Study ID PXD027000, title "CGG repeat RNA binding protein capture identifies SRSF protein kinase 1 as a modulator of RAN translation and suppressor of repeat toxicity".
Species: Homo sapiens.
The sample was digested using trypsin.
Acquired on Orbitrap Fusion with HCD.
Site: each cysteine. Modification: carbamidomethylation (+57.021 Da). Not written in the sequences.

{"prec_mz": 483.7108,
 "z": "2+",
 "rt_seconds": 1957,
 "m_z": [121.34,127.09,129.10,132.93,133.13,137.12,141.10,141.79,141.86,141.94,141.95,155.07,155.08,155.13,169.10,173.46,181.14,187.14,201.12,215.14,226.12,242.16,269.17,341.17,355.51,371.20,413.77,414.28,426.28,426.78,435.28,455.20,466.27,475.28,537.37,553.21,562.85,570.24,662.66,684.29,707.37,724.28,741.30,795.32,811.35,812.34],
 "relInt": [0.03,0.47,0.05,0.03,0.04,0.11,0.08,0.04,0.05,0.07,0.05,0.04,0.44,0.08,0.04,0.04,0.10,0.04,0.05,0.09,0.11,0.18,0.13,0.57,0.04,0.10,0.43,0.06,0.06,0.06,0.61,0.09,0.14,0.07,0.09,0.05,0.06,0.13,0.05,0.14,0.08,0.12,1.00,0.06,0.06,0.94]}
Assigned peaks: 181.14 = y(1) +R(+6.02) | 341.17 = y(2) +C | 570.24 = y(4) +ND | 684.29 = y(5) +N | 741.30 = y(6) +G | 812.34 = y(7) +A | 455.20 = y(8)^2+ +P | 155.08 = b(2) +GP | 226.12 = b(3) +A | 553.21 = y(4)-17 | 724.28 = y(6)-17 | 795.32 = y(7)-17 | 127.09 = a(2) | 141.10 = internal PA-28 | 169.10 = internal PA
Plausible peptides:
  GPAGNNDCR(+6.02) (99%)
Modified residues: a heavy SILAC label on R9
Chemical formula: C29[13C]6H57N15O15S
Precursor error: -1.0 ppm
Intensity explained: 59%
Backbone bonds with an ion: 7 of 8